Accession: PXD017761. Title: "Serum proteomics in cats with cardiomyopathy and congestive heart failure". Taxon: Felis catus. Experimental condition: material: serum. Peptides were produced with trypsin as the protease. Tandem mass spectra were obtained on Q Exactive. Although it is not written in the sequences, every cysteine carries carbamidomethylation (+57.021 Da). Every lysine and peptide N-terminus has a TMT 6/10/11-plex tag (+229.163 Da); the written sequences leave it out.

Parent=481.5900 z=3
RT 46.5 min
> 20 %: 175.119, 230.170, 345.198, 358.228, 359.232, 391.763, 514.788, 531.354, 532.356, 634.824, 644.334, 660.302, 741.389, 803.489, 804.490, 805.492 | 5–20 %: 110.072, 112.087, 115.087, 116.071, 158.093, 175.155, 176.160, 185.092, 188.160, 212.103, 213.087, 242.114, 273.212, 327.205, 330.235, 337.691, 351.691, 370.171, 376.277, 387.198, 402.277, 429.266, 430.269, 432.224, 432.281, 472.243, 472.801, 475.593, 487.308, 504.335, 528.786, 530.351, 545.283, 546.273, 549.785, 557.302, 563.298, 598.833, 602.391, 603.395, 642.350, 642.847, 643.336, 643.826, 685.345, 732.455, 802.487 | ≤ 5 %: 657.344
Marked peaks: {"imm R-NH3": 112.087, "y1-NH3": 158.093, "y1": 175.119, "intact tag": 230.170, "int PSG": 242.114, "b1": 345.198, "b4++": 351.691, "y3-NH3": 370.171, "y3": 387.198, "b2": 432.224, "b7++": 472.243, "b8++": 528.786, "b3": 546.273, "y10++": 549.785, "y5": 557.302, "b10++": 634.824, "y6": 644.334, "b4-NH3": 685.345, "y7": 741.389}
Possible peptides:
1. DSNRPSGIPDR (99%)
Modified residues: only the fixed ones
Theoretical neutral mass: 1441.7476 Da
Precursor error: +0.4 ppm
Cleavages seen: 9 of 10
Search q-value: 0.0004
Specificity: one end was not made by the enzyme